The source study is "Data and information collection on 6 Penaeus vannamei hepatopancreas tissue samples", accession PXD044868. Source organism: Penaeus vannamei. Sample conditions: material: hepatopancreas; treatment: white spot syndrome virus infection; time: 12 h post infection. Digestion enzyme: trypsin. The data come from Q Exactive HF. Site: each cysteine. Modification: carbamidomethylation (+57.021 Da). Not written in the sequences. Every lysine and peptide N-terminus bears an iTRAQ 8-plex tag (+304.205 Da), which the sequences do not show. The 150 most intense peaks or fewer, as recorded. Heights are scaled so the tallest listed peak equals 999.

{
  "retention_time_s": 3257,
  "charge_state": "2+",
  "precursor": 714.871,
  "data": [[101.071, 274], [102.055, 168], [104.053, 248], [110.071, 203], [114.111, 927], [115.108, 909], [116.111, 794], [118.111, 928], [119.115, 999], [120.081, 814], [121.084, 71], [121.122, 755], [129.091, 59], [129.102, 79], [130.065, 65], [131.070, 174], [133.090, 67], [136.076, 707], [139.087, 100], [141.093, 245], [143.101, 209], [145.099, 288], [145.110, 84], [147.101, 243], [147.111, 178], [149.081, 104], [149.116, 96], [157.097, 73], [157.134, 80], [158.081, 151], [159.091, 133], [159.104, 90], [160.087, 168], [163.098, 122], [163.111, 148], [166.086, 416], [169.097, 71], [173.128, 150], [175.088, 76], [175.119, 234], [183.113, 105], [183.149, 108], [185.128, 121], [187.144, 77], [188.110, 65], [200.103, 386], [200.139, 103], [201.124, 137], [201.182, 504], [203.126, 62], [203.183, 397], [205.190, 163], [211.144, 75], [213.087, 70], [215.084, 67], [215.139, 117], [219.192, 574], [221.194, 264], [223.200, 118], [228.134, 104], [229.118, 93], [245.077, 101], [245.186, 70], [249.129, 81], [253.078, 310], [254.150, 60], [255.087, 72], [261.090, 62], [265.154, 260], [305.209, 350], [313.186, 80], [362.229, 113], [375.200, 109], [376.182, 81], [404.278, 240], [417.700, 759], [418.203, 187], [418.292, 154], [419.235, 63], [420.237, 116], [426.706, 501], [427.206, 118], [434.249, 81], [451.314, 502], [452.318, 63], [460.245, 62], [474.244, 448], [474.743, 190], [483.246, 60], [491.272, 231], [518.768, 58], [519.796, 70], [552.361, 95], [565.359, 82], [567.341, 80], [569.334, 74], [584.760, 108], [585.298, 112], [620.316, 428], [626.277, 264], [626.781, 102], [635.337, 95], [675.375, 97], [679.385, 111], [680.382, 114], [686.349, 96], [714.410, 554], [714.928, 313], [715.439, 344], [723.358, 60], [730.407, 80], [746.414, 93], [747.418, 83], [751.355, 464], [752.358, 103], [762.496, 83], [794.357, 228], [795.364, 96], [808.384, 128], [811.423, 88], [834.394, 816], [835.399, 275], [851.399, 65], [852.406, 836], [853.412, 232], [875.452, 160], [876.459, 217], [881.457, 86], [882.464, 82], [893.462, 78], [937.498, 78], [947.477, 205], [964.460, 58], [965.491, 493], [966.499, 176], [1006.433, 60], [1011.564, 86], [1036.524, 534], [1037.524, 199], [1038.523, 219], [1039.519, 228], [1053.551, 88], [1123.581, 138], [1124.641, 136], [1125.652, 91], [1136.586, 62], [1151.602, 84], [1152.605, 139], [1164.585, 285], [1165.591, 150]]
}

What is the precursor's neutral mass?
1427.727 Da, which is the difference m/z − 1.00728 multiplied by 2.

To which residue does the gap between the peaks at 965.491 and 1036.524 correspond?
Here the gap is 71.033, a match for alanine (A) with its residue mass of 71.037.

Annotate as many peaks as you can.
y1 166.086, y2 265.154, b1 362.229, b2 491.272, b3 620.316, b4 751.355, b5 852.406, b6 965.491, b7 1036.524, b8 1164.585, y3-18 375.200, y3-17 376.182, b5-18 834.394, b6-18 947.477, a4 723.358, a6 937.498, a8 1136.586, internal LAQ 313.186, imm(Q) 101.071, imm(E) 102.055, imm(M) 104.053, whole tag 305.209, tag reporter 114.111, tag reporter 115.108, tag reporter 116.111, tag reporter 118.111, tag reporter 119.115, tag reporter 121.122, b4 iso1 752.358, b5-18 iso1 835.399, b5 iso1 853.412, b6 iso1 966.499, b7 iso1 1037.524, b7 iso2 1038.523, b7 iso3 1039.519, b8 iso1 1165.591

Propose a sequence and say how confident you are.
1) GEEMTLAQVF	99%